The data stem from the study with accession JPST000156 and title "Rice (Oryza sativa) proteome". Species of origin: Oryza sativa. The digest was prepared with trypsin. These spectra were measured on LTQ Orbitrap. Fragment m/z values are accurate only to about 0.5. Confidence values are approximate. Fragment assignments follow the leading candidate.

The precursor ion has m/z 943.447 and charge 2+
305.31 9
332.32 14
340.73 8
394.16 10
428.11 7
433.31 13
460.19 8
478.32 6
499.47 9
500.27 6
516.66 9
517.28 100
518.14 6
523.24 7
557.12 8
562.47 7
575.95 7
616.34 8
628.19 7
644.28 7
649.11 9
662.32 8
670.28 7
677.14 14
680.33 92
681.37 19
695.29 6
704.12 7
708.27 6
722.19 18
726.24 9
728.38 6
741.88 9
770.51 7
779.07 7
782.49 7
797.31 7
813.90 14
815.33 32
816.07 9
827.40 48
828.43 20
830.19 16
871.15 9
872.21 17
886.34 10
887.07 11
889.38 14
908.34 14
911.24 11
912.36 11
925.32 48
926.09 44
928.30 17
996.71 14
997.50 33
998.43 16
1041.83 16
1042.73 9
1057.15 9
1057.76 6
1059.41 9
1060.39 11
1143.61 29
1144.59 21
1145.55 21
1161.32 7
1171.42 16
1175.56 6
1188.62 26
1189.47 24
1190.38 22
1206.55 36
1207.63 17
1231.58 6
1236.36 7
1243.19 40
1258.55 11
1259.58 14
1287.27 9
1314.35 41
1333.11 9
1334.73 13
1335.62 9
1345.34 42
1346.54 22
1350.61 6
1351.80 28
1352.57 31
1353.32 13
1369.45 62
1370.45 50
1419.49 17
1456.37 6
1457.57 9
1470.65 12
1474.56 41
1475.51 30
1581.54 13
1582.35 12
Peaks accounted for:
- 305.31: y3
- 517.28: y5
- 680.33: y6
- 827.40: y7
- 997.50: y9
- 499.47: y9^2
- 1144.59: y10
- 1258.55: y11
- 1474.56: y13
- 886.34: y16^2
- 628.19: b7
- 889.38: b9
- 1059.41: b11
- 1206.55: b12
- 662.32: y6-18
- 394.16: b5-18
- 523.24: b6-18
- 1188.62: b12-18
- 1352.57: b13-17
- 518.14: y5 13C
- 681.37: y6 13C
- 828.43: y7 13C
- 998.43: y9 13C
- 1189.47: b12-18 13C
- 1207.63: b12 13C
- 1475.51: y13 13C
Candidates, best first: {"GGPSIESNFGLFYPDGTK": "99%"}
Modifications: none
Calculated monoisotopic mass: 1884.8894 Da
Matched intensity: 38%
Bond coverage: 9 of 17
Protein: Beta-1,3-glucanase (OJ1058_A12.142, B9FXP4)
Position in protein: 342-359
Measured neutral mass: 1884.879 Da